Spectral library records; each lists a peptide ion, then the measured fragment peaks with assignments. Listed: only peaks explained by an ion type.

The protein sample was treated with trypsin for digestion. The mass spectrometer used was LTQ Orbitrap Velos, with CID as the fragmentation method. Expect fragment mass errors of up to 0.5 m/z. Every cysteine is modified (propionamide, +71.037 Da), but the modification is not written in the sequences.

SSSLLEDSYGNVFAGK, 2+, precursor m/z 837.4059
275.15[8] [y3]
375.11[5] [b4]
422.21[40] [y4]
460.28[4] [a5]
470.28[5] [b5-H2O]
488.29[11] [b5]
521.31[12] [y5]
589.27[4] [a6]
599.38[6] [b6-H2O]
617.19[12] [b6]
635.44[15] [y6]
692.37[56] [y7]
693.43[6] [y7 M+1]
706.72[8] [y13++]
714.20[8] [b7-H2O]
715.05[4] [b7-H2O M+1]
732.39[15] [b7]
750.35[10] [y14++]
819.42[55] [b8]
820.38[8] [b8 M+1]
855.35[37] [y8]
856.52[7] [y8 M+1]
942.44[36] [y9]
943.50[5] [y9 M+1]
964.37[14] [b9-H2O]
982.41[19] [b9]
983.53[4] [b9 M+1]
1021.53[7] [b10-H2O]
1039.48[16] [b10]
1057.45[69] [y10]
1058.45[9] [y10 M+1]
1153.41[10] [b11]
1154.43[4] [b11 M+1]
1186.52[100] [y11]
1187.47[16] [y11 M+1]
1234.51[12] [b12-H2O]
1252.50[50] [b12]
1253.60[11] [b12 M+1]
1299.57[32] [y12]
1300.55[11] [y12 M+1]
1381.64[9] [b13-H2O]
1399.69[19] [b13]
1400.58[4] [b13 M+1]
1452.74[9] [b14-H2O]
1453.64[9] [b14-NH3]
1470.70[33] [b14]
1471.70[11] [b14 M+1]
Probability: 0.99